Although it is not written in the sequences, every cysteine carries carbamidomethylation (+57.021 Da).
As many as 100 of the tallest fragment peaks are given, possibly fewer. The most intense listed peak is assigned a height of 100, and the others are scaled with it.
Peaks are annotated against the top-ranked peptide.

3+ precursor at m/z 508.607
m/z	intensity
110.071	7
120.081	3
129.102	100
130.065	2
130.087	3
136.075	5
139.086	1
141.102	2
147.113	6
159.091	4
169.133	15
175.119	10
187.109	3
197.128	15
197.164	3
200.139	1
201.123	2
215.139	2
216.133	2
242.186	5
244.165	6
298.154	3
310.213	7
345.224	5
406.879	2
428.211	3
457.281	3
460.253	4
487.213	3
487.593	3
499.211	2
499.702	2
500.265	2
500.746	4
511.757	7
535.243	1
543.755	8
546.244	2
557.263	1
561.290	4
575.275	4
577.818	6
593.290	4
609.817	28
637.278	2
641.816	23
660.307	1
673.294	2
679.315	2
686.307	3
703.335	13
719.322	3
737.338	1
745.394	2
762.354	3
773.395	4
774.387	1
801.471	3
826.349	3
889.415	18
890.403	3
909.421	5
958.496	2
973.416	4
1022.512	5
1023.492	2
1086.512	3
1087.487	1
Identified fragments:
  175.12 y1 +R
  679.32 y5
  826.35 y6 +M[+15.9949]
  973.42 y7 +F
  487.21 y7++
  1086.51 y8 +L
  543.76 y8++
  593.29 y9++ +V
  641.82 y10++ +P
  428.21 y10+++
  242.19 b2 +IK
  762.35 y6-CH4SO
  909.42 y7-CH4SO
  1022.51 y8-CH4SO
  511.76 y8-CH4SO++
  535.24 y8-NH3++
  561.29 y9-CH4SO++
  609.82 y10-CH4SO++
  120.08 imm. F
Best match: IKPVLFM[+15.9949]NKM[+15.9949]DR
Certainty: very high
Elemental formula: C67H114N18O18S2
Theoretical neutral mass: 1522.8000 Da
Cleavages seen: 7 of 11
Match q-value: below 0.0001
Order taken from the database: I1-K2, N8-D11
Probable co-eluting peptide: KWQDDLGR, 2+, precursor 509.26. Ions: y3 345.22, y4 460.25, y5 575.28, b5 673.29, y6 703.34, y7 889.42

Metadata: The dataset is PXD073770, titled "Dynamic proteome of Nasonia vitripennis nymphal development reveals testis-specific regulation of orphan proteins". Taxonomy: Nasonia vitripennis. Peptides were generated by digestion with trypsin. Instrument for these spectra: Q Exactive HF.